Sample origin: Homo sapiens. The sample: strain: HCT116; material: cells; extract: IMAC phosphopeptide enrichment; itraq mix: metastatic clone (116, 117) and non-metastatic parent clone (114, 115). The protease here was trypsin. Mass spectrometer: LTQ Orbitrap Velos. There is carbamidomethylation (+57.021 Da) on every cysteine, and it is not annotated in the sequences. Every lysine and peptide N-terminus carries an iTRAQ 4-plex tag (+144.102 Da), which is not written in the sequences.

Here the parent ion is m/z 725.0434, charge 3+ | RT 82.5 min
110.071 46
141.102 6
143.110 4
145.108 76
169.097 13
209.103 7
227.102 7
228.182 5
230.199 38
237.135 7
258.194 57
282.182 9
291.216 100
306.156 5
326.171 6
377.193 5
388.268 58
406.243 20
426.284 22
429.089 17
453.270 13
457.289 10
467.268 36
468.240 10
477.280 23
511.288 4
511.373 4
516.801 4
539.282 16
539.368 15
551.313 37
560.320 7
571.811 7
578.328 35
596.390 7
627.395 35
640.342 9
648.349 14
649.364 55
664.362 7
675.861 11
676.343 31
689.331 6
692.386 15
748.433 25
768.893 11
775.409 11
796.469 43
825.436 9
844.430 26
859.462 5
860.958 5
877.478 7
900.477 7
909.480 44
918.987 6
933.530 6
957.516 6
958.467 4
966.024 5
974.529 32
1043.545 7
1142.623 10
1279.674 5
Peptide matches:
  LPALGEAHVS(ph)PEVATADK	0.99
PTMs: phosphorylation on S10 | Chemical formula: C87[13C]6H154N23[15N]2O32P | Calculated mass: 2172.1071 Da | Mass error: +0.6 ppm | Matched intensity: 78% | Bond coverage: 15 of 17 | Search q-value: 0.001 | Protein: PHD and RING finger domain-containing protein 1 (PHRF1, Q9P1Y6) | Position in protein: 1220-1237 | Protein's organism: Homo sapiens | Precursor neutral mass: 2172.108 Da
Explained peaks:
291.216,y1
406.243,y2
477.280,y3
578.328,y4
649.364,y5
748.433,y6
877.478,y7
974.529,y8
689.331,y11^2
958.467,y17^2
258.194,b1
426.284,b3
539.368,b4
596.390,b5
796.469,b7
933.530,b8
467.268,b8^2
516.801,b9^2
560.320,y4-H2O
859.462,y7-H2O
1043.545,y9-H3PO4
1142.623,y10-H3PO4
571.811,y10-H3PO4^2
1279.674,y11-H3PO4
640.342,y11-H3PO4^2
675.861,y12-H3PO4^2
768.893,y14-H3PO4^2
825.436,y15-H3PO4^2
860.958,y16-H3PO4^2
909.480,y17-H3PO4^2
551.313,b10-H3PO4^2
664.362,b12-H3PO4^2
230.199,a1
511.373,a4
692.386,p-H3PO4^3
141.102,PA-CO internal
169.097,PA internal
209.103,AH internal
227.102,PE internal
237.135,HV internal
282.182,PAL internal
326.171,PEV internal
468.240,PALGE internal
539.282,PALGEA internal
110.071,imm. H
145.108,whole tag